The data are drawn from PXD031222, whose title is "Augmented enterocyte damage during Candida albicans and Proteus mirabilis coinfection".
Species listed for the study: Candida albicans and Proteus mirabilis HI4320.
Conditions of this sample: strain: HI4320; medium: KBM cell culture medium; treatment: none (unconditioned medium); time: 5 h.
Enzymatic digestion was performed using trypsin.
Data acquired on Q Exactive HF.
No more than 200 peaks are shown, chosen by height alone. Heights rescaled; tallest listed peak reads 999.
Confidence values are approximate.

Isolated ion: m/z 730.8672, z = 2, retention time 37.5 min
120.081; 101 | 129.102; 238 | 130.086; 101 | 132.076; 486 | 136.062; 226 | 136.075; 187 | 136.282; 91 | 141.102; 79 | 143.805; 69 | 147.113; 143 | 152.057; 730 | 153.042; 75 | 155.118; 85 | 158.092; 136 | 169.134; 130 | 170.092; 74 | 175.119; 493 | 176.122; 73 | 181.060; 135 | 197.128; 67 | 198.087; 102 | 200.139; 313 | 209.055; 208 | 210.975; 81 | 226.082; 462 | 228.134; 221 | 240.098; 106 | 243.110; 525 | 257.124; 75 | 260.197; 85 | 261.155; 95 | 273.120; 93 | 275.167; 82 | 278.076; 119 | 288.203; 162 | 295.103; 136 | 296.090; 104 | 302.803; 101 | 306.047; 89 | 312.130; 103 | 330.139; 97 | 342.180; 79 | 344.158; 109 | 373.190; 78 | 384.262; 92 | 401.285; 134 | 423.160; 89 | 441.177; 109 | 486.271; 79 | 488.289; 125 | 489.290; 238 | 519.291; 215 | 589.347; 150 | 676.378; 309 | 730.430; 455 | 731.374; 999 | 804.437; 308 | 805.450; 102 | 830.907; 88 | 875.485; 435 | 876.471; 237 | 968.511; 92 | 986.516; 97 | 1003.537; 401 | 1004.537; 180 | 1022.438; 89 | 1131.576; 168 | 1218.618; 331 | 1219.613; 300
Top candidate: NQSQQAQSGMLLR
ID confidence: confident, 99%
PTMs: none | Calculated mass: 1459.7202 Da | Bonds covered: 10 of 12 | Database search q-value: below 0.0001 | Measured neutral mass: 1459.720 Da | Stretches of unproven order: N1-Q2, G9-M10
Marked peaks: 175.119 y(1) +R, 288.203 y(2) +L, 401.285 y(3) +L, 589.347 y(5) +GM, 676.378 y(6) +S, 804.437 y(7) +Q, 875.485 y(8) +A, 1003.537 y(9) +Q, 1131.576 y(10) +Q, 1218.618 y(11) +S, 243.110 b(2) +NQ, 330.139 b(3) +S, 158.092 y(1)-NH3, 384.262 y(3)-NH3, 986.516 y(9)-NH3, 226.082 b(2)-NH3, 312.130 b(3)-H2O, 441.177 b(4)-NH3, 257.124 int(QQ), 273.120 int(QSG), 344.158 int(QSQ), 176.122 y(1) M+1, 1004.537 y(9) M+1, 1219.613 y(11) M+1